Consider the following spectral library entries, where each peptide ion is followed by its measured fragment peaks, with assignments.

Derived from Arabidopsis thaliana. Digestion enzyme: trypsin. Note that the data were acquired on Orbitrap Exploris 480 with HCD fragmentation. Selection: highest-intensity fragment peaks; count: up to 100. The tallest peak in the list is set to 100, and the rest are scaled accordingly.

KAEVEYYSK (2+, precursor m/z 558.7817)
120.081	11	?
129.102	100	y1-H2O
130.086	18	y1-NH3
131.082	6	?
136.076	27	imm(Y)
143.081	24	?
143.118	7	?
145.061	5	?
147.113	51	y1
157.096	6	?
157.133	5	?
158.093	8	?
159.077	11	?
161.092	35	?
171.076	18	?
175.119	42	?
183.113	7	b2-NH3
189.087	18	?
200.140	6	b2
201.087	7	?
201.123	8	?
204.133	5	?
205.064	6	?
210.088	5	?
216.137	5	y2-H2O
218.150	10	?
226.119	10	?
228.098	6	?
228.134	11	?
229.121	5	?
234.145	15	y2
238.117	5	?
240.135	5	?
244.095	5	?
244.167	8	?
245.163	9	?
248.161	9	?
258.143	14	?
267.109	5	?
270.145	6	b5-H2O^2+
272.127	6	y4-NH3^2+
276.157	9	?
289.162	9	?
306.109	7	?
329.185	6	b3
331.197	4	?
347.194	6	?
357.124	5	?
360.200	40	?
361.198	5	?
381.699	6	?
388.129	13	?
388.292	5	?
397.211	11	y3
402.246	28	?
412.214	4	?
416.251	31	?
423.218	8	?
431.173	5	?
432.222	8	?
435.722	16	?
436.220	25	?
444.733	5	?
459.176	6	?
459.269	32	?
501.273	6	?
517.270	21	?
526.256	5	?
529.787	6	?
540.250	10	?
540.777	4	?
541.254	14	?
549.787	13	precursor-H2O^2+
590.350	6	?
622.329	58	?
645.369	16	?
690.319	5	?
694.364	4	?
705.373	12	?
714.340	4	?
720.357	6	b6
743.385	5	?
760.397	43	?
762.390	39	?
769.368	10	?
776.416	5	?
788.386	8	y6
826.388	26	?
842.436	4	?
863.436	26	?
871.433	12	?
873.432	10	?
888.454	25	?
917.442	9	y7
927.429	14	?
933.459	5	?
942.482	5	?
970.481	7	?
988.464	19	y8
1016.446	6	?
Confidence: 0.99

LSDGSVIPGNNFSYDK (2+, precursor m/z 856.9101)
120.080	11	imm(F)
127.040	4	?
127.340	4	?
129.102	37	y1-H2O
129.113	7	?
129.262	3	?
130.086	12	y1-NH3
136.075	22	imm(Y)
147.112	32	y1
171.111	4	?
173.129	5	a2
175.118	17	?
201.124	6	b2
209.176	4	?
214.053	6	?
216.134	8	?
218.150	4	?
226.119	9	?
227.176	5	?
242.077	4	int SDG-H2O
242.185	4	?
244.133	5	y2-H2O
244.165	20	?
260.087	8	int SDG
260.197	28	?
295.079	7	?
315.202	18	?
329.108	9	?
339.165	5	?
341.144	8	?
358.212	4	?
373.171	4	b4
373.280	5	?
397.169	6	?
400.184	4	?
410.164	7	?
428.176	11	?
430.301	32	?
442.194	7	b5-H2O
444.241	5	?
446.184	5	?
457.253	14	?
468.206	4	?
512.235	5	y4
517.334	22	?
523.249	6	?
530.240	7	?
531.279	10	a6
541.261	17	b6-H2O
559.272	9	b6
659.305	6	y5
660.331	6	?
668.324	17	?
707.235	4	?
773.387	5	?
887.407	5	?
895.358	11	?
944.421	6	y8
945.438	7	?
960.446	6	?
1024.445	18	y9-NH3
1040.535	6	?
1041.461	100	y9
1046.523	5	?
1073.536	5	?
1154.547	20	y10
1208.579	6	?
1254.625	6	?
1259.590	7	?
1260.571	5	?
Confidence: 0.99

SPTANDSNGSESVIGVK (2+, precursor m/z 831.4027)
129.102	24	y1-H2O
136.075	15	?
147.112	18	y1
157.097	21	a2
167.102	8	?
175.118	20	?
185.091	18	b2
185.165	10	?
226.117	18	?
258.108	9	?
268.129	9	b3-H2O
286.139	10	b3
288.203	12	?
303.204	21	y3
353.145	17	?
355.068	16	?
398.171	12	?
416.286	15	y4
602.382	11	y6
752.305	100	?
766.869	9	?
822.400	11	precursor-H2O^2+
875.483	17	y9
989.521	13	y10
1076.547	26	y11
1191.585	10	y12
1192.573	12	?
1305.601	22	?
1359.578	11	b14
1376.650	20	y14
1477.710	17	y15
1478.691	12	?
1625.563	10	?
Confidence: 0.99

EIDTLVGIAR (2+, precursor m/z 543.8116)
120.081	80	?
127.086	7	?
129.066	23	?
129.090	6	?
129.102	100	?
130.065	26	?
130.086	33	?
132.080	11	?
136.075	58	?
141.066	6	?
141.102	12	?
143.117	19	?
147.113	50	?
155.117	10	?
157.060	13	?
157.134	7	?
158.060	6	?
158.092	9	y1-NH3
159.077	8	?
159.091	74	?
170.060	11	?
171.113	13	?
173.128	10	?
174.086	21	?
175.119	48	y1
179.082	5	?
183.113	22	?
183.149	11	?
185.128	10	?
185.165	7	?
186.124	11	?
187.145	7	?
197.128	31	?
198.088	6	?
199.181	8	?
200.139	72	?
201.123	18	?
202.082	11	?
204.134	12	?
211.144	7	?
215.139	53	a2
225.122	9	b2-H2O
226.118	9	?
228.134	26	?
229.124	7	?
232.142	6	?
243.133	12	b2
246.123	12	?
258.152	6	?
260.197	8	?
274.117	10	?
283.139	6	?
284.104	10	?
286.139	10	?
294.181	13	?
312.154	8	?
355.153	6	?
358.166	6	b3
373.254	15	?
389.184	6	?
414.272	8	?
416.260	32	y4
417.257	7	?
423.188	9	?
441.197	16	b4-H2O
488.282	11	?
500.745	10	?
511.320	30	?
514.267	13	?
515.331	34	y5
520.330	6	?
558.268	6	?
566.276	5	?
617.324	16	?
619.339	9	?
622.289	9	?
628.415	18	y6
642.357	12	?
697.382	6	?
729.463	18	y7
730.409	49	?
757.381	8	?
814.406	25	?
815.425	7	?
841.443	11	?
844.495	39	y8
859.450	55	?
861.468	7	?
982.518	17	?
1000.482	12	?
1116.508	8	?
Confidence: 0.99

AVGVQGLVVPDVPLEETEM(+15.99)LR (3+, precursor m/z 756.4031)
120.081	80	?
122.543	14	?
129.102	59	?
129.114	13	imm(R)
130.087	21	?
136.076	28	?
143.118	23	a2
147.112	23	?
149.045	22	?
150.425	15	?
171.113	26	b2
175.118	53	y1
183.149	100	?
187.144	20	?
197.129	18	?
208.534	14	?
211.144	46	?
213.087	90	?
215.139	21	?
228.135	34	b3
231.344	13	?
270.179	23	int GLV
281.051	42	?
284.164	18	?
288.202	15	y2
299.062	46	?
300.118	30	?
312.157	20	int VPD
327.205	17	b4
340.187	25	int PLE
355.069	31	?
359.028	29	?
398.237	21	int VQGL
415.034	41	?
429.088	16	?
554.327	26	?
567.280	43	y9^2+
567.781	56	y9^2+ iso1
625.364	29	b7
626.376	30	?
665.336	18	y5
707.410	23	b8-NH3
724.439	58	b8
794.358	20	y6
818.414	32	?
818.928	25	?
823.512	23	b9
824.503	17	?
859.413	44	y7-CH4SO
860.415	47	y7-CH4SO iso1
891.964	21	?
920.468	93	?
923.419	61	y7
972.499	17	y8-CH4SO
978.012	21	?
1028.026	24	?
1036.565	18	?
1037.505	33	?
1069.540	70	?
1070.567	41	?
1071.521	26	?
1133.545	51	y9
1134.554	68	y9 iso1
Confidence: 0.99

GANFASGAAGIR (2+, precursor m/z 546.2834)
120.081	33	imm(F)
126.102	6	?
127.086	13	?
128.094	5	?
129.066	13	b2
129.102	93	?
130.065	35	?
130.086	20	?
136.076	100	?
143.082	16	?
143.118	7	?
146.059	8	?
147.113	33	?
155.081	12	?
157.134	5	?
159.077	6	?
159.092	9	?
159.112	5	?
170.060	6	?
171.112	6	?
173.092	9	?
173.128	15	?
174.054	10	?
175.119	35	y1
183.148	8	?
186.123	16	?
187.071	11	?
187.145	7	?
190.052	7	?
193.096	5	?
197.127	6	?
201.087	6	?
201.123	13	?
202.130	8	?
204.133	8	?
205.097	4	?
207.113	27	?
213.086	6	?
214.119	9	?
215.139	5	?
218.150	11	?
222.123	4	?
226.154	8	?
231.097	5	?
233.129	7	?
234.122	4	?
235.145	21	?
238.117	5	?
239.151	8	?
240.133	11	?
243.107	6	b3
243.136	6	?
244.165	20	?
256.153	9	?
257.159	7	?
258.110	5	?
259.091	5	?
261.123	8	?
288.205	5	y2
303.212	5	?
326.111	6	?
333.192	7	?
341.144	9	?
347.226	8	?
361.186	5	?
372.258	5	?
376.145	5	?
404.174	5	?
416.191	7	?
429.279	7	?
476.271	6	?
487.294	4	y5
511.314	5	?
544.315	10	y6
559.804	5	?
576.358	8	?
597.288	6	?
613.303	4	?
614.291	4	?
614.788	5	?
631.350	31	y7
643.793	5	?
690.399	7	?
702.391	28	y8
710.349	5	?
748.380	5	?
789.454	5	?
819.440	8	?
849.458	11	y9
853.424	5	?
894.429	5	?
902.498	8	?
931.528	5	?
936.489	5	?
948.475	9	?
967.442	5	?
968.454	11	?
969.432	4	?
1096.425	4	?
1131.521	8	?
Confidence: 0.99